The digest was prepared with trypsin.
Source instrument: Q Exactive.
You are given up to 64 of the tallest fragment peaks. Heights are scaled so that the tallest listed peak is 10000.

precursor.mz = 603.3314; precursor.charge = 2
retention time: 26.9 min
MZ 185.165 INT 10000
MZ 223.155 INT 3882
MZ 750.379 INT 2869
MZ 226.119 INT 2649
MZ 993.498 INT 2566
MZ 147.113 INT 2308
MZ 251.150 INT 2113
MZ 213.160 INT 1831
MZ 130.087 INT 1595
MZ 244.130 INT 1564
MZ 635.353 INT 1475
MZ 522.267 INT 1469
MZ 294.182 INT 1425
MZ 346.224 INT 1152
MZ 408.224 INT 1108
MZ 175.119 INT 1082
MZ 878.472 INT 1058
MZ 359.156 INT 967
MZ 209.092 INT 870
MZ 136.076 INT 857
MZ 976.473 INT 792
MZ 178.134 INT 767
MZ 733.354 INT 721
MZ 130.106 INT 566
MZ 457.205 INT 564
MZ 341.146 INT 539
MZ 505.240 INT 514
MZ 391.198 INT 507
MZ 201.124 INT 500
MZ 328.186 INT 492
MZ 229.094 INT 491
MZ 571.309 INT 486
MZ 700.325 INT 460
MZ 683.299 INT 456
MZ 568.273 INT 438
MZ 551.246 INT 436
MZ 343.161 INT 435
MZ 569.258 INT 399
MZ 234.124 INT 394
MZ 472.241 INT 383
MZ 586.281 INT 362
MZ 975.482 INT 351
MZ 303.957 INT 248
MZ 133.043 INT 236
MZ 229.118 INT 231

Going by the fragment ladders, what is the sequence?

The precursor sits at m/z 603.3314 with charge 2+, so the neutral mass is 1204.648 Da.

y series, read from the C-terminus, starting from water plus a proton (19.018):
y1 147.113: +128.095 = K
y2 294.182: +147.069 = F
y3 408.224: +114.042 = N
y4 522.267: +114.043 = N
y5 635.353: +113.086 = L/I
y6 750.379: +115.026 = D
y7 878.472: +128.093 = K
y8 993.498: +115.026 = D
Whole peptide (MH+) minus the last y ion: 212.16 = a gap, perhaps L/I + V

Reading from the N-terminal end, the b series starts at a proton (1.007):
b2 213.160: +212.153 = a gap, perhaps L/I + V
b3 328.186: +115.026 = D
b5 571.309: +243.123 = a gap, perhaps D + K, or R + S

Combined: [212.153]DKDLNNFK. These steps give only the mass of each gap. L = Leu or Ile.

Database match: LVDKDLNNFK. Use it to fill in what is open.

Gap 212.153 -> LV (212.152)
The peptide's calculated mass is 1204.645 Da.

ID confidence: confident, 99%
Labelled peaks: 130.087 is y1-NH3+, 147.113 is y1+, 185.165 is a2+, 201.124 is internal DL-CO, 213.160 is b2+, 229.094 is internal NN, 229.118 is internal DL, 244.130 is internal DK, 294.182 is y2+, 328.186 is b3+, 343.161 is internal DLN, 359.156 is internal DKD, 391.198 is y3-NH3+, 408.224 is y3+, 457.205 is internal DLNN, 472.241 is internal DKDL, 505.240 is y4-NH3+, 522.267 is y4+, 571.309 is b5+, 635.353 is y5+, 733.354 is y6-NH3+, 750.379 is y6+, 878.472 is y7+, 975.482 is y8-H2O+, 976.473 is y8-NH3+, 993.498 is y8+